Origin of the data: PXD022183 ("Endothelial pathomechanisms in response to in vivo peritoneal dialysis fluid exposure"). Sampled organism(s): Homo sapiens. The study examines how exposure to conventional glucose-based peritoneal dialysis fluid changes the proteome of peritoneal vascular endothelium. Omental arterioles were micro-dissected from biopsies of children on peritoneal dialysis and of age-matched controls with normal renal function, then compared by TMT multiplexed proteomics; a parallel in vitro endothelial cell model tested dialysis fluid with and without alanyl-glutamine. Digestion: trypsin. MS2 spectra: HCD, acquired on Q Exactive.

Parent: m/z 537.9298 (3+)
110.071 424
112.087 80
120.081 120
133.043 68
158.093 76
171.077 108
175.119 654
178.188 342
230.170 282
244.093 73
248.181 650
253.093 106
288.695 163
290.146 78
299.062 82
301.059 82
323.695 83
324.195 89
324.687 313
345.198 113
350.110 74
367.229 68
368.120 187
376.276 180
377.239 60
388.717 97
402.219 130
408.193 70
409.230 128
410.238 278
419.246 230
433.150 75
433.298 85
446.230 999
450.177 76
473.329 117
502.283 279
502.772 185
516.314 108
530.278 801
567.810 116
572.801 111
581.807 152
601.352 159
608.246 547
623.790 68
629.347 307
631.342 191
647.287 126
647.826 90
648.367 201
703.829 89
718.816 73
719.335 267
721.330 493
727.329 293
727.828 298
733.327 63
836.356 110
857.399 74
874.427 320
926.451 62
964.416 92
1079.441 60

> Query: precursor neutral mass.
Take the m/z, subtract 1.00728, multiply what remains by 3, and you get 1610.768 Da.

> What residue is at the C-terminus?
R, that is, arginine.

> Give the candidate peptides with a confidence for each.
  [TMT6plex]-FRDQDLASC[Carbamidomethyl]DR (prob. 99%)

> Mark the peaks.
112.087 immonium R-NH3
120.081 immonium F
133.043 immonium C(cam)
158.093 y1-NH3
175.119 y1
230.170 whole tag
244.093 int(DQ)
290.146 y2
324.687 b3++
377.239 b1
388.717 b4++
433.150 y3-NH3
446.230 b5++
450.177 y3
502.772 b6++
516.314 b2-NH3
572.801 b8-H2O++
581.807 b8++
608.246 y5
631.342 b3-NH3
648.367 b3
719.335 b10++
721.330 y6
836.356 y7
874.427 b5-NH3
964.416 y8
1079.441 y9

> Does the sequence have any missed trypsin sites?
The number of missed sites is 1: after R2.

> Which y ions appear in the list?
y1, y2, y3, y5, y6, y7, y8 and y9.